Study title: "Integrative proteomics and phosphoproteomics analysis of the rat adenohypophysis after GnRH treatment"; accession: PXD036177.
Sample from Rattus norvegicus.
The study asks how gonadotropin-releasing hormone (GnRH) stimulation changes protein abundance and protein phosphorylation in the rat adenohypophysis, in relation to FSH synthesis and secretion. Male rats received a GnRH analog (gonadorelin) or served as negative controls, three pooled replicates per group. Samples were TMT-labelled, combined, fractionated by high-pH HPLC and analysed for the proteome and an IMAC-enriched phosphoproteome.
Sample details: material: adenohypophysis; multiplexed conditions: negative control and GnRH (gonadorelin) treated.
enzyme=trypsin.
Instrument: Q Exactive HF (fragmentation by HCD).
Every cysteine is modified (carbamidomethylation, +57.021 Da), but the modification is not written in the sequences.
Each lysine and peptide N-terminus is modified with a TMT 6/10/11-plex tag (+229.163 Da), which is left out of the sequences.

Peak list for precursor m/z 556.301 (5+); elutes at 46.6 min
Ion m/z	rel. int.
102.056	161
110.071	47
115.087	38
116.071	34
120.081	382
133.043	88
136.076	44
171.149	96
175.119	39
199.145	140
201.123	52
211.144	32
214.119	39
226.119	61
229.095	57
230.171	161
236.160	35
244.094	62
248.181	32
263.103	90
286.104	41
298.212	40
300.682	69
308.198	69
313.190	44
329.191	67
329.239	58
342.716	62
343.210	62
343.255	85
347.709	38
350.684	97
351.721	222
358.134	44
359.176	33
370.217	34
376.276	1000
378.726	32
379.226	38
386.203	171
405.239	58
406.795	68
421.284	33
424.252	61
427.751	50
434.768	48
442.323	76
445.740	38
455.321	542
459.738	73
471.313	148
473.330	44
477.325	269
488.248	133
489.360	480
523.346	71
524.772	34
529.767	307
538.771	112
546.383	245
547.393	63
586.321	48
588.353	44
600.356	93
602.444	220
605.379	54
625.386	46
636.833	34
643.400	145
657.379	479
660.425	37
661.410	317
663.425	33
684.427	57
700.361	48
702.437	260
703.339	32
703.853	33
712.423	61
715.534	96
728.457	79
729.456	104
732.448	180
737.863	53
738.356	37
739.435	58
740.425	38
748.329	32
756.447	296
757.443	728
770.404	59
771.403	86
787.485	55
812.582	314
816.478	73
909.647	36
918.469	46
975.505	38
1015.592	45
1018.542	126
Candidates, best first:
1. GHFEAFGTLTDCVVVVNPQTK (prob. 99%)
Formula: C119[13C]8H199N29[15N]2O36S; Matched intensity: 37%; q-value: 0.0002; Taxon: Rattus norvegicus; Precursor neutral mass: 2776.469 Da
Annotation: 102.056 immonium E | 110.071 immonium H | 120.081 immonium F | 133.043 immonium C(cam) | 230.171 intact tag | 298.212 int VVV | 313.190 int VVN | 342.716 y4-H2O++ | 343.210 y4-NH3++ | 350.684 b4++ | 351.721 y4++ | 359.176 int CVV | 376.276 y1 | 386.203 b5++ | 424.252 b2 | 459.738 b6++ | 477.325 y2 | 488.248 b7++ | 529.767 b8-H2O++ | 538.771 b8++ | 588.353 y3-NH3 | 605.379 y3 | 636.833 b10-H2O++ | 684.427 y4-H2O | 700.361 b4 | 702.437 y4 | 771.403 b5 | 816.478 y5 | 918.469 b6